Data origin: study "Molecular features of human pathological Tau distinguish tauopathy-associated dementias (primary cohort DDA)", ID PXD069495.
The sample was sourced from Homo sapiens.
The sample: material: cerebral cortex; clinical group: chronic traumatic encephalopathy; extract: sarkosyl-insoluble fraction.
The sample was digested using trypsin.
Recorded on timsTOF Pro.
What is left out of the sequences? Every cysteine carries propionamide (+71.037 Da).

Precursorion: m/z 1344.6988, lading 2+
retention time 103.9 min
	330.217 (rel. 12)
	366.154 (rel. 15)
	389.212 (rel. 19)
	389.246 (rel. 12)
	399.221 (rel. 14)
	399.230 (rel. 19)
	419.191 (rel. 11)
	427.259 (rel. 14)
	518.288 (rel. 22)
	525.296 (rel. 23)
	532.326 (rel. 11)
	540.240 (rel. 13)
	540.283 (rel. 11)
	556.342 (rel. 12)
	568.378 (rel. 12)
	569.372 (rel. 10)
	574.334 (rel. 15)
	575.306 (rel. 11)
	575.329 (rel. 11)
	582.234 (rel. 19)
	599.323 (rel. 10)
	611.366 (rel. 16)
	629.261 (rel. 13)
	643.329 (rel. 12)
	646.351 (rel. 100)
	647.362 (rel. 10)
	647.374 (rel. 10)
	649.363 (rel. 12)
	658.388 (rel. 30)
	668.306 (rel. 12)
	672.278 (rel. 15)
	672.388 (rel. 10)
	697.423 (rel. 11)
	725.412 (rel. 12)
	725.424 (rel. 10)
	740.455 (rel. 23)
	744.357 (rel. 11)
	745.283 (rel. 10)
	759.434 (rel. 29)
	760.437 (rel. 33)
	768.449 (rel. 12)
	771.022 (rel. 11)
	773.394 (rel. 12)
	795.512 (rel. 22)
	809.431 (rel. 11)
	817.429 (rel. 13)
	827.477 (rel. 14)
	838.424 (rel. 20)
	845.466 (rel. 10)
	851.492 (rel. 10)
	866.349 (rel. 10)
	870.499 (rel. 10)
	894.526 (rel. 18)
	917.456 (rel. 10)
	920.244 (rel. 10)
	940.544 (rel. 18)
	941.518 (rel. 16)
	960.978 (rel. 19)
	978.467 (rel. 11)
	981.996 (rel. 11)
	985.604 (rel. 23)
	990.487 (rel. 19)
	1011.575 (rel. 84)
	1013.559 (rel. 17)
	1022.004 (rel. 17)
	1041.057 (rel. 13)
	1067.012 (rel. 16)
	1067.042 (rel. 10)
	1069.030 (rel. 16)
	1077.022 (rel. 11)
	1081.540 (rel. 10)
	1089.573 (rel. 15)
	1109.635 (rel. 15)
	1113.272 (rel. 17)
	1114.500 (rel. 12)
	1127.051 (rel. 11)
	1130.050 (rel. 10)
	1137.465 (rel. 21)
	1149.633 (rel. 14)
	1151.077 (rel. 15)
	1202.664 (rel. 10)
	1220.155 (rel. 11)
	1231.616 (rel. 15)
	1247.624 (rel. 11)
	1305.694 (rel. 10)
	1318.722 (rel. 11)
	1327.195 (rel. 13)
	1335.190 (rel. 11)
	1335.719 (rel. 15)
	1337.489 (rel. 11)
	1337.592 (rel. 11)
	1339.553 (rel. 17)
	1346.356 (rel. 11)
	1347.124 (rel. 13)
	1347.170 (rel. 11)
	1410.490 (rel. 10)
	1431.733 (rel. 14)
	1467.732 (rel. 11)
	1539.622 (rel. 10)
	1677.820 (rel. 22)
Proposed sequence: ILILDEATAAMDTETDLLIQETIR
Confidence: 0.90
Lower-ranked matches: -
Modifications: none | Calculated mass: 2687.3939 Da | Bond coverage: 11 of 23 | Taxon: Homo sapiens | Order not shown by the fragments: I3-D5, T8-A9, M11-D16, T22-R24
Fragment ions:
389.246  y_3
518.288  y_4
568.378  b_5
646.351  y_5
697.423  b_6
740.455  a_7
759.434  y_6
768.449  b_7
851.492  b_8-H2O
940.544  b_9
960.978  y_17^2+
985.604  y_8
1011.575  b_10
1231.616  y_22^2+
1335.719  p-H2O^2+
1677.820  y_14